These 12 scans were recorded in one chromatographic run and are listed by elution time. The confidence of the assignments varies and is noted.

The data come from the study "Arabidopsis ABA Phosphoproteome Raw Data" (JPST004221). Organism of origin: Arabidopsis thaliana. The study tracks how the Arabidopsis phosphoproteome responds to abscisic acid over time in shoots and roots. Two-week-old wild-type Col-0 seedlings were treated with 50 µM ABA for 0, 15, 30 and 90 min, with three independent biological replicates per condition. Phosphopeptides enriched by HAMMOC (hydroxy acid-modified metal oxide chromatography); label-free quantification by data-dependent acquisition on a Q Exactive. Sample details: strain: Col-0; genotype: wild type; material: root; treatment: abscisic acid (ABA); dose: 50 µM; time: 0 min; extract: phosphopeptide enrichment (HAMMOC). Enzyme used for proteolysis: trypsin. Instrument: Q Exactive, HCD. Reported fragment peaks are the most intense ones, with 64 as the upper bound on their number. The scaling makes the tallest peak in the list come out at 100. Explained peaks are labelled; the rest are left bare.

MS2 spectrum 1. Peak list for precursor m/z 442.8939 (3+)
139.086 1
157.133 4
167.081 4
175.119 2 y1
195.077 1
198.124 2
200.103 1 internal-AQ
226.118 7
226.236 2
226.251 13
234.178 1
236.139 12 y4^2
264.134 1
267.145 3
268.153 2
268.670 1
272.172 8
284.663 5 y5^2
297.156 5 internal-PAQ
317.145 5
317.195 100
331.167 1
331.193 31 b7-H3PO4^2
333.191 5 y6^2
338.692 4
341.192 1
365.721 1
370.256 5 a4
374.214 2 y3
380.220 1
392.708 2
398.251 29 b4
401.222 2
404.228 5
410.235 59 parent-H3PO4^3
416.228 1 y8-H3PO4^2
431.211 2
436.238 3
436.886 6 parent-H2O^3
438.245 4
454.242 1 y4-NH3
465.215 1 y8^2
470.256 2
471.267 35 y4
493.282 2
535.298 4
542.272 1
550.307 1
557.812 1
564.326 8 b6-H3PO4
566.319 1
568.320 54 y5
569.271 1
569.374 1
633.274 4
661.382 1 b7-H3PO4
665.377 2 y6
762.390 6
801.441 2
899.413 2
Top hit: RAGLPS[+79.9663]PPPAQR
Probability correct: 99%
Other candidates: none close
Precursor error: -0.5 ppm | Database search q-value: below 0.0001 | Measured neutral mass: 1325.660 Da

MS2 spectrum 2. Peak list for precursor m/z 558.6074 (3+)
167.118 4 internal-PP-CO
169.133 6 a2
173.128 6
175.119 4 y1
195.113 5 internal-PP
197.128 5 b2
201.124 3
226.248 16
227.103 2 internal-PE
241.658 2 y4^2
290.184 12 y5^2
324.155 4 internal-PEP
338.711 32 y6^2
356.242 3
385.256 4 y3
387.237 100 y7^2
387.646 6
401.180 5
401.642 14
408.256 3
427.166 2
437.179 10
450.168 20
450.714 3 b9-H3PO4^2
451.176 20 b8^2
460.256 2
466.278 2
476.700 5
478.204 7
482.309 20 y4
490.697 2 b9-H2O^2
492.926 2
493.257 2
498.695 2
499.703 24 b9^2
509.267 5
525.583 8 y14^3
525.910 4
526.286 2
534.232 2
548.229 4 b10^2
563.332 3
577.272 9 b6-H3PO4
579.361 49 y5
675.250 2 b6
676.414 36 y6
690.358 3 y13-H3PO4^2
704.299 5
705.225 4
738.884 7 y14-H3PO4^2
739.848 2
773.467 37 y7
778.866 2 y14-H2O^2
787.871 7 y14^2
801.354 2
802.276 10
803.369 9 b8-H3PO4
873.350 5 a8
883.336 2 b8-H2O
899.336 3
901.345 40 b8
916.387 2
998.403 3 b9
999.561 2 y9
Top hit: VPSSHS[+79.9663]PEPPPPPIR
Probability correct: 55%
Other candidates: VPSS[+79.9663]HSPEPPPPPIR (25%); VPS[+79.9663]SHSPEPPPPPIR (20%)
The peaks do not settle the modification site.
Measured neutral mass: 1672.800 Da

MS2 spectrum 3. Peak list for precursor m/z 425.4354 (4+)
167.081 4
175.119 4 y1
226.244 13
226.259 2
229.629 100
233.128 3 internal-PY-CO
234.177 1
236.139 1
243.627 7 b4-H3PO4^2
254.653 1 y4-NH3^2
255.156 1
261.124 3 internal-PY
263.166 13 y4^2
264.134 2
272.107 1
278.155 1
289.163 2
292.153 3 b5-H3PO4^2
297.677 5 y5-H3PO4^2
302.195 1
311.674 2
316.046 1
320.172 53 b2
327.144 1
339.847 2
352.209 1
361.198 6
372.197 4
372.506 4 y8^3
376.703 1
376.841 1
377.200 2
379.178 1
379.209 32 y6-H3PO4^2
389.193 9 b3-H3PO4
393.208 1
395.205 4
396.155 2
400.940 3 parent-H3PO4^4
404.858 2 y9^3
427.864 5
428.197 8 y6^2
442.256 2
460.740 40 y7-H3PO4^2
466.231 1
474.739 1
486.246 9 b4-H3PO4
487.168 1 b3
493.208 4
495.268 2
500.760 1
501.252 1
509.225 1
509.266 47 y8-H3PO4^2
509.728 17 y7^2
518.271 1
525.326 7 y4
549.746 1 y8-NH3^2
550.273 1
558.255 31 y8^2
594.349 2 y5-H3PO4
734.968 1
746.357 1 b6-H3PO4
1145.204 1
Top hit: RYS[+79.9663]PPYYS[+79.9663]PPRR
Probability correct: 99%
Other candidates: none close
Precursor error: +0.5 ppm | Measured neutral mass: 1697.712 Da

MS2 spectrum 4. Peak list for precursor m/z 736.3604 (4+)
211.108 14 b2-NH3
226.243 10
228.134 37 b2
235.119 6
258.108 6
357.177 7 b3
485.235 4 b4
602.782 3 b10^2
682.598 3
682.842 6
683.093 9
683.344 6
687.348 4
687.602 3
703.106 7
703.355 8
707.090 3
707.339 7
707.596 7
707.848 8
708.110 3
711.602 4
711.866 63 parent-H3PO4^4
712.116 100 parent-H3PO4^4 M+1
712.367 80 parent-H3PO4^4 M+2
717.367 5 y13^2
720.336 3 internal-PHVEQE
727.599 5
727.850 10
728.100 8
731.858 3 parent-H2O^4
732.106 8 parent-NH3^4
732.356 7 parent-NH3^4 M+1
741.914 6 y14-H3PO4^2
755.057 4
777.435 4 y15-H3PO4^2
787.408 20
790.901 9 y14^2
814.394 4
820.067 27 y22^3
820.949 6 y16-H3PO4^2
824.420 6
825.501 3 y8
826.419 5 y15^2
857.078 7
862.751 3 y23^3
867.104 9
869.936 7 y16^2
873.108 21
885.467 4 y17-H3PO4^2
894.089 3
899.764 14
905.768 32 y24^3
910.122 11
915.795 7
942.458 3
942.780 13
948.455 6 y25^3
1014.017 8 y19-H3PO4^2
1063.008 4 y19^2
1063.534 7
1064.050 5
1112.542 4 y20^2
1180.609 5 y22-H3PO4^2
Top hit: VQEQPHVEQESAFSTRPS[+79.9663]PARPVSAK
Probability correct: 50%
Other candidates: VQEQPHVEQESAFS[+79.9663]TRPSPARPVSAK (15%); VQEQPHVEQESAFSTRPSPARPVS[+79.9663]AK (15%); VQEQPHVEQESAFST[+79.9663]RPSPARPVSAK (5%)
The peaks do not settle the modification site.
Measured neutral mass: 2941.412 Da

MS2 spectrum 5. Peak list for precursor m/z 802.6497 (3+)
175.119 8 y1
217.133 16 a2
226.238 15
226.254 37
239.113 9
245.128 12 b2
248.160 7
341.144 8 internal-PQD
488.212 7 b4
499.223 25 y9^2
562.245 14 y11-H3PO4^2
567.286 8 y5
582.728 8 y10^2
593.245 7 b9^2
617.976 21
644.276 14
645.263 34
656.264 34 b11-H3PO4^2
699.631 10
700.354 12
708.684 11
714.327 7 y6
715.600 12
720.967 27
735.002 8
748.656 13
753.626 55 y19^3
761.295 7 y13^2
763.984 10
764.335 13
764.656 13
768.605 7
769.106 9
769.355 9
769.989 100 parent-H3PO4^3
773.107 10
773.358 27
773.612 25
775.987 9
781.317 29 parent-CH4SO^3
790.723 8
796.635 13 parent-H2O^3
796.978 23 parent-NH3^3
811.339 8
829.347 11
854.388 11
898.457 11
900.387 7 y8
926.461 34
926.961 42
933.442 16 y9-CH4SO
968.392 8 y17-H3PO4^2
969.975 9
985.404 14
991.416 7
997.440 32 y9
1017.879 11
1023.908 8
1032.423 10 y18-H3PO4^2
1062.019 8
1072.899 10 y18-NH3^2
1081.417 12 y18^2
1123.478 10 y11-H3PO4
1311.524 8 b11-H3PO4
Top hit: FPQDMHEYHGS[+79.9663]PGEM[+15.9949]GTSFR
Probability correct: 99%
Other candidates: none close
Precursor error: +1.3 ppm | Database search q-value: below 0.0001 | Measured neutral mass: 2404.927 Da

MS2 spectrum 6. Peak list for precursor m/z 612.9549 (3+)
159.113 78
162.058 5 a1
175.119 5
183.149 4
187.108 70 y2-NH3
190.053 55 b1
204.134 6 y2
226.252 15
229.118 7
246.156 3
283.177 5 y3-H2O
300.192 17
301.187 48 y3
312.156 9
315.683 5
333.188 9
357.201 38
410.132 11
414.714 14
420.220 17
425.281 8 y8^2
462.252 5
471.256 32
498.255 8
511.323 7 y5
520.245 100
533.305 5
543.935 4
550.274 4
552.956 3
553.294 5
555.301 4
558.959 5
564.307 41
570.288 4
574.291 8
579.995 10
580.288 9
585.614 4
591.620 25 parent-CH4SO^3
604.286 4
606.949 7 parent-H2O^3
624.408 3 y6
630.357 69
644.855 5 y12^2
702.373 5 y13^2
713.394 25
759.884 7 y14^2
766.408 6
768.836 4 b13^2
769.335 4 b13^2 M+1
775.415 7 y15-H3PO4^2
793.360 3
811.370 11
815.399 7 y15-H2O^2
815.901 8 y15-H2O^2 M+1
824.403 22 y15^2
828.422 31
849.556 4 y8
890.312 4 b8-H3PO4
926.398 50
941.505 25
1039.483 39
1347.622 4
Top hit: [+42.0106]-M[+15.9949]EDDGKSS[+79.9663]PKLPIPGK
Probability correct: 70%
Other candidates: [+42.0106]-M[+15.9949]EDDGKS[+79.9663]SPKLPIPGK (30%)
The peaks do not settle the modification site.
Measured neutral mass: 1835.843 Da

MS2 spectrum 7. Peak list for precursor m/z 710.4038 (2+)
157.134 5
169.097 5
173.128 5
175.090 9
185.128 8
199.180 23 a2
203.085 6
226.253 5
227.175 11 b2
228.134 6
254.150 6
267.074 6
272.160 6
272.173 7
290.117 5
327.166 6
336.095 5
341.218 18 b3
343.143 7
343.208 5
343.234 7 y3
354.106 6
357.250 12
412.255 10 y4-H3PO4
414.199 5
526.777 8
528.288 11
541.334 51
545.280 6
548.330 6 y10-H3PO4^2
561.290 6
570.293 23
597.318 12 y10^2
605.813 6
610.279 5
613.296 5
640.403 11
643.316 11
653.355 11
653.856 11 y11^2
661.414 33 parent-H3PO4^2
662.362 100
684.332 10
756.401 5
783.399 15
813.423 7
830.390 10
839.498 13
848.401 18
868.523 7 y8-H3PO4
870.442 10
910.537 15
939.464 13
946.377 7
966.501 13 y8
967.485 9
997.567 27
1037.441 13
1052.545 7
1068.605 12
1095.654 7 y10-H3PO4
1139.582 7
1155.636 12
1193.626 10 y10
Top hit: IINLTQVKS[+79.9663]PVK
Probability correct: 98%
Other candidates: none close
Precursor error: +2.3 ppm | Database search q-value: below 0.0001 | Measured neutral mass: 1418.793 Da

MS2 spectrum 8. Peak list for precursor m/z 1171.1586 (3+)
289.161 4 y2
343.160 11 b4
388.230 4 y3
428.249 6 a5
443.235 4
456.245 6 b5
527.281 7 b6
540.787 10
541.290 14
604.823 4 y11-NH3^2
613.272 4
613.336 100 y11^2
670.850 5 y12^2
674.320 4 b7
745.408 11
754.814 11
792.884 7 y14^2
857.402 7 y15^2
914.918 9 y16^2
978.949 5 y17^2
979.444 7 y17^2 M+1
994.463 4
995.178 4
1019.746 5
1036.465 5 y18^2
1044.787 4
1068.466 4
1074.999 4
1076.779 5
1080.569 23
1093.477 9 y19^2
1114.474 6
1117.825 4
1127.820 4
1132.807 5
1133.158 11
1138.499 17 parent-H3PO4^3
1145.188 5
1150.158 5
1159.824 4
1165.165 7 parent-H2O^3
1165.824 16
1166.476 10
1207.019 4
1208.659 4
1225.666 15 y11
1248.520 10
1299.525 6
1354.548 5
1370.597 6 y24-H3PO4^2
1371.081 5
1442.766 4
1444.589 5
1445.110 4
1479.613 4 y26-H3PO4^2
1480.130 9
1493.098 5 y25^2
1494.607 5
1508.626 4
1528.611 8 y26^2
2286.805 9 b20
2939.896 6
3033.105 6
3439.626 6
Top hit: GDLGIAM[+15.9949]NQS[+79.9663]QDNDQDEEDDPREGAVEVVNR
Probability correct: 90%
Other candidates: none close
Precursor error: +1.7 ppm | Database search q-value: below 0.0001 | Measured neutral mass: 3510.454 Da

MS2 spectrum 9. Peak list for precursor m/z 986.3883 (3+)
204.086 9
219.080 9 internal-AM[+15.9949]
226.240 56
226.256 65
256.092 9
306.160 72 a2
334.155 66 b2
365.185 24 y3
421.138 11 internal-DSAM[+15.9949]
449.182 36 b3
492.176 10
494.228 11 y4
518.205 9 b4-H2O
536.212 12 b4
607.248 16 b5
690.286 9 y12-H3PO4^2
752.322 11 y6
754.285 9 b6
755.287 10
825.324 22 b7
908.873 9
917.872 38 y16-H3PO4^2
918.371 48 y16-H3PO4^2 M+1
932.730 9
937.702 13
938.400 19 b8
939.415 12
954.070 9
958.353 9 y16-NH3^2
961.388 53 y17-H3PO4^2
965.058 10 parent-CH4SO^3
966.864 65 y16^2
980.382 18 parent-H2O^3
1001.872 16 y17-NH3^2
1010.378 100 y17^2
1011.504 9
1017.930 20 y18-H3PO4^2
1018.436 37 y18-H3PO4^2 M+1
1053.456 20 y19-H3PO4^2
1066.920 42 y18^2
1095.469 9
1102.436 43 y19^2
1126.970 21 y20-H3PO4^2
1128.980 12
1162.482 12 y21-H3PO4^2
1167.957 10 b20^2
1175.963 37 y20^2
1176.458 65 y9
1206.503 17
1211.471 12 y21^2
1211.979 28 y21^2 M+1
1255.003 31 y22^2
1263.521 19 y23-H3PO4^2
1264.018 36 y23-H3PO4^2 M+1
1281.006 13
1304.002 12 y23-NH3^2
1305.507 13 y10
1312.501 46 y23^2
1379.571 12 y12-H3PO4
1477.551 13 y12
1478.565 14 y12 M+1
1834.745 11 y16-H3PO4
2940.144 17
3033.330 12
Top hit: FWDSAM[+15.9949]ALSPNEDGDETRS[+79.9663]EEESMK
Probability correct: 90%
Other candidates: FWDSAM[+15.9949]ALSPNEDGDET[+79.9663]RSEEESMK (10%)
The peaks do not settle the modification site.
Precursor error: +0.5 ppm | Measured neutral mass: 2956.143 Da

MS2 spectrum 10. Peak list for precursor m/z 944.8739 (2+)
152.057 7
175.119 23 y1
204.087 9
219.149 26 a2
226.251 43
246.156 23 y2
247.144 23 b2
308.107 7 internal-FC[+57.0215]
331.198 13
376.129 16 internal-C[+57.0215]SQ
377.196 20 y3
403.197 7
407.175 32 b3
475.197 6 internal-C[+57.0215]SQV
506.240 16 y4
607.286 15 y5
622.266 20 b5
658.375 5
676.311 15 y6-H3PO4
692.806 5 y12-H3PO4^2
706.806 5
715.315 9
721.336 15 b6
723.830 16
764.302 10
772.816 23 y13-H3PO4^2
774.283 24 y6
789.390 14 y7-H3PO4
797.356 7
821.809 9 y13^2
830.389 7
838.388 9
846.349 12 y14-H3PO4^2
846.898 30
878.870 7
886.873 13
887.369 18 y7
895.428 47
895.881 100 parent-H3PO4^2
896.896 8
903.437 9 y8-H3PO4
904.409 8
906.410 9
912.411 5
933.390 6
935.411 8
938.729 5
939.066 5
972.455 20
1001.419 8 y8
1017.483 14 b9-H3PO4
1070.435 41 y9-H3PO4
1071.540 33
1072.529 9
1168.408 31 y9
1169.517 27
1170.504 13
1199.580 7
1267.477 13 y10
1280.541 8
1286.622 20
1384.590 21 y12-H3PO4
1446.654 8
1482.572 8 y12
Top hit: VFC[+57.0215]SQVS[+79.9663]NLS[+79.9663]TEMAR
Probability correct: 95%
Other candidates: none close
Precursor error: +1.8 ppm | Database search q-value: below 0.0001 | Measured neutral mass: 1887.733 Da

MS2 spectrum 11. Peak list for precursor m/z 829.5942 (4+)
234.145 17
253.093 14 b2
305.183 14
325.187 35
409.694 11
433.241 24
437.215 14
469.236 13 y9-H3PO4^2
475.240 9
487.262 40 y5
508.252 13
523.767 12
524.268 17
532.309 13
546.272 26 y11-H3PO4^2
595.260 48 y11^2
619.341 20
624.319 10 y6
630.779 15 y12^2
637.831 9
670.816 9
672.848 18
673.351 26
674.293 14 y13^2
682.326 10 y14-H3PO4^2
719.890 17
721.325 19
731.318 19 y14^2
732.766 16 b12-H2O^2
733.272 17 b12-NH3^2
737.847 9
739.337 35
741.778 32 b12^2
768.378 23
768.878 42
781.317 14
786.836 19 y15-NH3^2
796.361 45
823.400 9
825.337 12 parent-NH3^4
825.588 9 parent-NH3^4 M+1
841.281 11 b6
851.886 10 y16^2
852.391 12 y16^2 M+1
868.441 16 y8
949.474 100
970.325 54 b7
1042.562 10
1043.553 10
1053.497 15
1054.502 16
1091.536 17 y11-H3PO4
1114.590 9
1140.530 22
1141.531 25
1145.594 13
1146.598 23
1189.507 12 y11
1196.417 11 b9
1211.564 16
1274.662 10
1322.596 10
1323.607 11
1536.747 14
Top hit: DHYDM[+15.9949]YEPEANTMLQNSAPGS[+79.9663]PFHPAGSR
Probability correct: 99%
Other candidates: none close
Precursor error: +1.3 ppm | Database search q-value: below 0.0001 | Measured neutral mass: 3314.348 Da

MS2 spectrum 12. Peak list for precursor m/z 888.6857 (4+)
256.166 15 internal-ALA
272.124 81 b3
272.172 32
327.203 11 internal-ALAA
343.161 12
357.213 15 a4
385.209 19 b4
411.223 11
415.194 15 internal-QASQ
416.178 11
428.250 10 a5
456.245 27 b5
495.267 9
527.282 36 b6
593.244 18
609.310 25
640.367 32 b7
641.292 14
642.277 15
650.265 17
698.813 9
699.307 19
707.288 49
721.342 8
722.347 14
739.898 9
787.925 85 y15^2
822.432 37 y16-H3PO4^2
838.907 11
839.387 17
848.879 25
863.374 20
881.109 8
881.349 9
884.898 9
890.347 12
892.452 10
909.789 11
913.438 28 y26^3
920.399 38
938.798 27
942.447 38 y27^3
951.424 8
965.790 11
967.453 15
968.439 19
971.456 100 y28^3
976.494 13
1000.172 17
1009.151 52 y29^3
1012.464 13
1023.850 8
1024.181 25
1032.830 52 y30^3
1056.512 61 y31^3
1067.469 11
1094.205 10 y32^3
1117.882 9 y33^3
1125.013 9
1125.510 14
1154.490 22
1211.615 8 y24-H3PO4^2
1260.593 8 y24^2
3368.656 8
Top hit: AEALAALSSAFNSSSSSTKS[+79.9663]PPPPRPVGTSQASQR
Probability correct: 85%
Other candidates: none close
Precursor error: +2.4 ppm | Measured neutral mass: 3550.714 Da